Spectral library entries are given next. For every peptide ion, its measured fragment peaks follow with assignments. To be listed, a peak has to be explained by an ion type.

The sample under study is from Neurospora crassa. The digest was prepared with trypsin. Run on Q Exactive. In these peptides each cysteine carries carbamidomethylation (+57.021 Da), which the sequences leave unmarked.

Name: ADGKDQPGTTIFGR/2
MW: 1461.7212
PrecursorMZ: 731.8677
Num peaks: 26
158.093 89 y1-NH3+
159.077 27 a2+
175.120 264 y1+
186.124 327 GK internal
187.072 34 b2+
226.119 82 QP internal
232.141 76 y2+
244.093 30 b3+
283.141 220 QPG internal
301.150 122 DGK internal
318.179 29 IFG internal
354.177 75 b4-H2O+
379.211 43 y3+
429.208 25 GKDQ internal
469.205 104 b5-H2O+
487.216 104 b5+
492.294 42 y4+
593.337 30 y5+
615.272 37 b6+
751.404 112 y7+
831.438 29 y8-NH3+
848.464 999 y8+
958.506 28 y9-H2O+
976.523 222 y9+
1074.524 37 y10-NH3+
1091.546 208 y10+
Assignment confidence: confident

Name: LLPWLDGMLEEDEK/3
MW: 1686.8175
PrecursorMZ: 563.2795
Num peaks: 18
102.056 560 imm E
104.054 561 imm M
129.103 795 y1-H2O+
130.087 284 y1-NH3+
147.113 427 y1+
159.092 430 imm W
199.181 999 a2+
227.176 349 b2+
258.146 440 y2-H2O+
276.157 427 y2+
391.183 212 y3+
397.222 205 LPW internal
502.217 158 y4-H2O+
512.250 196 PWLD internal
520.226 320 y4+
631.255 197 y5-H2O+
649.271 548 y5+
762.349 456 y6+
Assignment confidence: confident

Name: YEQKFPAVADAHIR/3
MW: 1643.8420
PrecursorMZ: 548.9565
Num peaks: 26
101.072 72 imm Q
102.055 35 imm E
110.072 148 imm H
120.081 999 imm F
136.076 519 imm Y
141.102 42 PA-CO internal
169.098 76 PA internal
175.120 169 y1+
248.654 35 y4++
257.161 92 QK internal
265.119 132 a2+
271.177 35 y2-NH3+
286.140 33 VAD internal
288.203 59 y2+
293.114 51 b2+
421.174 33 b3+
425.265 60 y3+
475.266 46 y9++
496.301 252 y4+
611.327 149 y5+
682.365 241 y6+
696.329 57 b5+
781.433 108 y7+
852.475 55 y8+
864.422 37 b7+
949.525 116 y9+
Assignment confidence: confident

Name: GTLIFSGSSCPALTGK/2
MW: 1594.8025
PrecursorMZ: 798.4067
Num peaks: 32
120.081 218 imm F
129.103 139 y1-H2O+
130.087 52 y1-NH3+
141.066 58 b2-H2O+
147.113 100 y1+
159.077 49 b2+
169.097 58 PA internal
186.125 43 y2-H2O+
199.181 162 LI-CO internal
204.135 141 y2+
215.140 43 TL internal
227.176 97 LI internal
233.165 106 IF-CO internal
235.109 46 FS internal
254.151 999 b3-H2O+
261.159 82 IF internal
272.161 253 b3+
282.183 65 PAL internal
305.183 245 y3+
329.128 46 CPA internal
357.251 68 a4+
383.229 60 PALT internal
385.245 66 b4+
418.267 116 y4+
568.345 42 y6-H2O+
586.358 417 y6+
746.391 77 y7+
833.419 77 y8+
920.450 66 y9+
977.477 140 y10+
1064.505 225 y11+
1211.573 173 y12+
Assignment confidence: confident